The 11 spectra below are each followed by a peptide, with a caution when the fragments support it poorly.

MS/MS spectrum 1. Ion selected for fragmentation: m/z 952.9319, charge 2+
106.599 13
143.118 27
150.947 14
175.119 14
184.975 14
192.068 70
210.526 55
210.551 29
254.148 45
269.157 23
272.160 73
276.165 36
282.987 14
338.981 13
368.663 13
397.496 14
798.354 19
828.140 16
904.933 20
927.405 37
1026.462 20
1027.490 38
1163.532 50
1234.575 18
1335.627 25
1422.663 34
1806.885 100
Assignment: KYYDNNKKHYDC[+71.0371]DK
Probability correct: 60%
Annotation:
106.599 13 ?
143.118 27 ?
150.947 14 ?
175.119 14 ?
184.975 14 ?
192.068 70 ?
210.526 55 ?
210.551 29 ?
254.148 45 ?
269.157 23 ?
272.160 73 ?
276.165 36 ?
282.987 14 ?
338.981 13 ?
368.663 13 ?
397.496 14 ?
798.354 19 b(6)
828.140 16 ?
904.933 20 ?
927.405 37 ?
1026.462 20 ?
1027.490 38 ?
1163.532 50 ?
1234.575 18 ?
1335.627 25 y(10)
1422.663 34 ?
1806.885 100 ?

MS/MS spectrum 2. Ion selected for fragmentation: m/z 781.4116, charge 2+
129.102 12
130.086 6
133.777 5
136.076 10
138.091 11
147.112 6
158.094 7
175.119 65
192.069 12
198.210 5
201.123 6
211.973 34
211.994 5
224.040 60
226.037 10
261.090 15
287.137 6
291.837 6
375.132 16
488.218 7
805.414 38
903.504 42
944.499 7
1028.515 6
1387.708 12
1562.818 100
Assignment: MENLLRPIYQER
Probability correct: 90%
Annotation:
129.102 12 ?
130.086 6 ?
133.777 5 ?
136.076 10 imm. Y
138.091 11 ?
147.112 6 ?
158.094 7 y(1)-NH3
175.119 65 y(1)
192.069 12 ?
198.210 5 ?
201.123 6 ?
211.973 34 ?
211.994 5 ?
224.040 60 ?
226.037 10 ?
261.090 15 b(2)
287.137 6 y(2)-NH3
291.837 6 ?
375.132 16 b(3)
488.218 7 b(4)
805.414 38 y(6)
903.504 42 ?
944.499 7 y(7)-NH3
1028.515 6 ?
1387.708 12 b(11)
1562.818 100 ?

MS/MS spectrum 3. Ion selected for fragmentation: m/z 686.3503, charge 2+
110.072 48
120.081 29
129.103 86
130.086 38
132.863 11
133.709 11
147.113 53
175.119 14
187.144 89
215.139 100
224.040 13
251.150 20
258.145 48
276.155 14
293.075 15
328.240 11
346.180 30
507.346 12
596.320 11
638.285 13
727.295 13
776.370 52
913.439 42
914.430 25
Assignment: TLMIHGGITGDEK
Probability correct: 99%
Annotation:
110.072 48 imm. H
120.081 29 ?
129.103 86 y(1)-H2O
130.086 38 y(1)-NH3
132.863 11 ?
133.709 11 ?
147.113 53 y(1)
175.119 14 ?
187.144 89 a(2)
215.139 100 b(2)
224.040 13 ?
251.150 20 internal-IH
258.145 48 y(2)-H2O
276.155 14 y(2)
293.075 15 ?
328.240 11 ?
346.180 30 b(3)
507.346 12 ?
596.320 11 b(5)
638.285 13 ?
727.295 13 ?
776.370 52 y(8)
913.439 42 y(9)
914.430 25 ?

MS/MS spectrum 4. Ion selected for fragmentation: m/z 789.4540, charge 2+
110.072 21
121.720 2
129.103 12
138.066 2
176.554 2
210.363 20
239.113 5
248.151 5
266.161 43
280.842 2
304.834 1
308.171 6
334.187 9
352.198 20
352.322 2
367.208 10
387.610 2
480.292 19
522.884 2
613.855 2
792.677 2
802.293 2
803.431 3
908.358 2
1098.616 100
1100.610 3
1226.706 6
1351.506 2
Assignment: ITHKPVVTSPETIR
Probability correct: 60%
Annotation:
110.072 21 imm. H
121.720 2 ?
129.103 12 ?
138.066 2 ?
176.554 2 ?
210.363 20 ?
239.113 5 internal-TH
248.151 5 ?
266.161 43 internal-HK
280.842 2 ?
304.834 1 ?
308.171 6 ?
334.187 9 b(3)-H2O
352.198 20 b(3)
352.322 2 ?
367.208 10 internal-THK
387.610 2 ?
480.292 19 b(4)
522.884 2 ?
613.855 2 y(11)²⁺
792.677 2 ?
802.293 2 ?
803.431 3 y(7)
908.358 2 ?
1098.616 100 y(10)
1100.610 3 ?
1226.706 6 y(11)
1351.506 2 ?

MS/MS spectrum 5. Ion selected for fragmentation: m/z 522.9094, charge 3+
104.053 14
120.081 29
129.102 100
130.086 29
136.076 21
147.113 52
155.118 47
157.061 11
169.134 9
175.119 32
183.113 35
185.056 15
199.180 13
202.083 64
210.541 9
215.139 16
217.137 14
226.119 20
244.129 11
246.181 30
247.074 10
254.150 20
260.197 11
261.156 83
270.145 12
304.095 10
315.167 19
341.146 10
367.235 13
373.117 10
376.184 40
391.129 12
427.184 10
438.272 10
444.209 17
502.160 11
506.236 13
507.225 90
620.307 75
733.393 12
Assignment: SNIEC[+71.0371]DTLIMDNK
Probability correct: 90%
Annotation:
104.053 14 imm. M
120.081 29 ?
129.102 100 y(1)-H2O
130.086 29 y(1)-NH3
136.076 21 ?
147.113 52 y(1)
155.118 47 ?
157.061 11 ?
169.134 9 ?
175.119 32 ?
183.113 35 ?
185.056 15 b(2)-NH3
199.180 13 ?
202.083 64 b(2)
210.541 9 ?
215.139 16 internal-TL
217.137 14 ?
226.119 20 ?
244.129 11 y(2)-NH3
246.181 30 ?
247.074 10 internal-MD
254.150 20 ?
260.197 11 ?
261.156 83 y(2)
270.145 12 ?
304.095 10 internal-EC[+71.0371]
315.167 19 b(3)
341.146 10 ?
367.235 13 ?
373.117 10 internal-C[+71.0371]DT-H2O
376.184 40 y(3)
391.129 12 internal-C[+71.0371]DT
427.184 10 b(4)-NH3
438.272 10 ?
444.209 17 b(4)
502.160 11 ?
506.236 13 ?
507.225 90 y(4)
620.307 75 y(5)
733.393 12 y(6)

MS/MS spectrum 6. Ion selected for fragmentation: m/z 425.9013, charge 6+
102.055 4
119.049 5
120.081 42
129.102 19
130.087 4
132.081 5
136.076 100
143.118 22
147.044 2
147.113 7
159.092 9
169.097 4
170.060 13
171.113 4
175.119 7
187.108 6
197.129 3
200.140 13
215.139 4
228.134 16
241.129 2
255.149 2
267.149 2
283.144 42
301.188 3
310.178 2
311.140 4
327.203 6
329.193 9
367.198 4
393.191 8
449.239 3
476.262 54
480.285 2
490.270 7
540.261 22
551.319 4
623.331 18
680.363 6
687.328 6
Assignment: GRNPQTGEEIEIPASKVPAFKPGK
Probability correct: 60%
Annotation:
102.055 4 imm. E
119.049 5 ?
120.081 42 imm. F
129.102 19 y(1)-H2O
130.087 4 y(1)-NH3
132.081 5 ?
136.076 100 ?
143.118 22 ?
147.044 2 ?
147.113 7 y(1)
159.092 9 ?
169.097 4 ?
170.060 13 ?
171.113 4 ?
175.119 7 ?
187.108 6 y(2)-NH3
197.129 3 ?
200.140 13 ?
215.139 4 ?
228.134 16 ?
241.129 2 ?
255.149 2 ?
267.149 2 ?
283.144 42 ?
301.188 3 y(3)
310.178 2 ?
311.140 4 ?
327.203 6 ?
329.193 9 ?
367.198 4 ?
393.191 8 ?
449.239 3 ?
476.262 54 ?
480.285 2 ?
490.270 7 ?
540.261 22 ?
551.319 4 ?
623.331 18 ?
680.363 6 ?
687.328 6 ?

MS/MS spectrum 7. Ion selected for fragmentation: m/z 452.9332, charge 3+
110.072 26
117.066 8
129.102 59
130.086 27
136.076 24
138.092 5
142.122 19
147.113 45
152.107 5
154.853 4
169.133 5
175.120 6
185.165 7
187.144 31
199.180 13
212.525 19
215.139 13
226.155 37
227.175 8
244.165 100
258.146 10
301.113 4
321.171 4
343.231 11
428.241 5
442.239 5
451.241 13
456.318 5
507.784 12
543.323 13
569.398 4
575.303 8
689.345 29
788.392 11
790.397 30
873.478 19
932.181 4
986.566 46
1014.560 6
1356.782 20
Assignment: SGTRKEELLVPK
Probability correct: 90%
Annotation:
110.072 26 ?
117.066 8 a(2)
129.102 59 y(1)-H2O
130.086 27 y(1)-NH3
136.076 24 ?
138.092 5 ?
142.122 19 ?
147.113 45 y(1)
152.107 5 ?
154.853 4 ?
169.133 5 ?
175.120 6 ?
185.165 7 ?
187.144 31 ?
199.180 13 ?
212.525 19 ?
215.139 13 ?
226.155 37 y(2)-H2O
227.175 8 ?
244.165 100 y(2)
258.146 10 ?
301.113 4 ?
321.171 4 b(6)-H2O²⁺
343.231 11 y(3)
428.241 5 ?
442.239 5 b(8)-H2O²⁺
451.241 13 b(8)²⁺
456.318 5 y(4)
507.784 12 b(9)²⁺
543.323 13 ?
569.398 4 y(5)
575.303 8 ?
689.345 29 ?
788.392 11 b(7)
790.397 30 ?
873.478 19 ?
932.181 4 ?
986.566 46 a(9)
1014.560 6 b(9)
1356.782 20 parent

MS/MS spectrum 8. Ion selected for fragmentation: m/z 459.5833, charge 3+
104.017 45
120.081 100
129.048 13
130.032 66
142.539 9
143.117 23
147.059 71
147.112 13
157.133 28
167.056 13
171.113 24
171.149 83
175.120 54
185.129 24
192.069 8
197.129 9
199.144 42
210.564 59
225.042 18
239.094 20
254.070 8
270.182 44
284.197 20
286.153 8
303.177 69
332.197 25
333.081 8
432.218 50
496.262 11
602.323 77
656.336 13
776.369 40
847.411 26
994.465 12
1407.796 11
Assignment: VVALFAC[+71.0371]GLEQR
Probability correct: 90%
Annotation:
104.017 45 ?
120.081 100 imm. F
129.048 13 ?
130.032 66 ?
142.539 9 ?
143.117 23 internal-VA-CO
147.059 71 ?
147.112 13 ?
157.133 28 internal-AL-CO
167.056 13 ?
171.113 24 internal-VA
171.149 83 a(2)
175.120 54 y(1)
185.129 24 internal-AL
192.069 8 ?
197.129 9 ?
199.144 42 b(2)
210.564 59 ?
225.042 18 ?
239.094 20 ?
254.070 8 ?
270.182 44 b(3)
284.197 20 internal-VAL
286.153 8 y(2)-NH3
303.177 69 y(2)
332.197 25 internal-ALF
333.081 8 ?
432.218 50 y(3)
496.262 11 ?
602.323 77 y(5)
656.336 13 ?
776.369 40 y(6)
847.411 26 y(7)
994.465 12 y(8)
1407.796 11 ?

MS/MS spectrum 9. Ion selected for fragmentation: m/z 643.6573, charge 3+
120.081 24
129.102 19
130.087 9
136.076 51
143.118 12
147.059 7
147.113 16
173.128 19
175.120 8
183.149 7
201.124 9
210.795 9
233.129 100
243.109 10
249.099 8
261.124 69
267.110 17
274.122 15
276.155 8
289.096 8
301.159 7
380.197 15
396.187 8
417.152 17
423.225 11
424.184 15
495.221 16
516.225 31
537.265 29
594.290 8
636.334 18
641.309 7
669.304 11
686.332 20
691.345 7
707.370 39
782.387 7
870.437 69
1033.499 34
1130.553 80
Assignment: VC[+71.0371]NQIGIPYYAVNFEK
Probability correct: 90%
Annotation:
120.081 24 imm. F
129.102 19 y(1)-H2O
130.087 9 y(1)-NH3
136.076 51 imm. Y
143.118 12 ?
147.059 7 ?
147.113 16 y(1)
173.128 19 ?
175.120 8 ?
183.149 7 ?
201.124 9 ?
210.795 9 ?
233.129 100 internal-PY-CO
243.109 10 internal-NQ
249.099 8 ?
261.124 69 internal-PY
267.110 17 ?
274.122 15 b(2)
276.155 8 y(2)
289.096 8 internal-C[+71.0371]N
301.159 7 ?
380.197 15 ?
396.187 8 ?
417.152 17 internal-C[+71.0371]NQ
423.225 11 y(3)
424.184 15 internal-PYY
495.221 16 internal-PYYA
516.225 31 b(4)
537.265 29 y(4)
594.290 8 internal-PYYAV
636.334 18 y(5)
641.309 7 ?
669.304 11 b(6)-NH3
686.332 20 b(6)
691.345 7 ?
707.370 39 y(6)
782.387 7 b(7)-NH3
870.437 69 y(7)
1033.499 34 y(8)
1130.553 80 y(9)

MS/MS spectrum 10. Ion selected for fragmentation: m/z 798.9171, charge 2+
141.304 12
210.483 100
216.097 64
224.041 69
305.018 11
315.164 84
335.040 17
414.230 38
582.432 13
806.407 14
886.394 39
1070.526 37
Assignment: SQVVIAIGC[+71.0371]TGGQHR
Probability correct: 90%
Annotation:
141.304 12 ?
210.483 100 ?
216.097 64 b(2)
224.041 69 ?
305.018 11 ?
315.164 84 b(3)
335.040 17 ?
414.230 38 b(4)
582.432 13 ?
806.407 14 ?
886.394 39 y(8)
1070.526 37 y(10)

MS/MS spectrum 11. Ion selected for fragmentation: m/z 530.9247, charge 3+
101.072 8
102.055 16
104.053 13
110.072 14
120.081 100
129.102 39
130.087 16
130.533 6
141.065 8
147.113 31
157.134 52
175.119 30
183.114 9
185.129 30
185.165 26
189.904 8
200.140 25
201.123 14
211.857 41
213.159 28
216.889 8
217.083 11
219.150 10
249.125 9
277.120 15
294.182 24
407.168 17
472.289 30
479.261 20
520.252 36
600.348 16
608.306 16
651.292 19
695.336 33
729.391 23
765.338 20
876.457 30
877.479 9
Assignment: EASHIMNISEANFK
Probability correct: 90%
Annotation:
101.072 8 ?
102.055 16 a(1)
104.053 13 imm. M
110.072 14 imm. H
120.081 100 imm. F
129.102 39 y(1)-H2O
130.087 16 y(1)-NH3
130.533 6 ?
141.065 8 ?
147.113 31 y(1)
157.134 52 ?
175.119 30 ?
183.114 9 internal-IS-H2O
185.129 30 ?
185.165 26 ?
189.904 8 ?
200.140 25 ?
201.123 14 internal-IS
211.857 41 ?
213.159 28 ?
216.889 8 ?
217.083 11 internal-SE
219.150 10 ?
249.125 9 ?
277.120 15 ?
294.182 24 y(2)
407.168 17 b(4)-H2O
472.289 30 ?
479.261 20 y(4)
520.252 36 b(5)-H2O
600.348 16 ?
608.306 16 y(5)
651.292 19 b(6)-H2O
695.336 33 y(6)
729.391 23 ?
765.338 20 b(7)-H2O
876.457 30 ?
877.479 9 ?

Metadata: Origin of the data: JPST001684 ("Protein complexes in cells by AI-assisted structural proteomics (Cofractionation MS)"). The sample is from Bacillus subtilis subsp. subtilis str. 168. enzyme=trypsin. Instrument used: Q Exactive.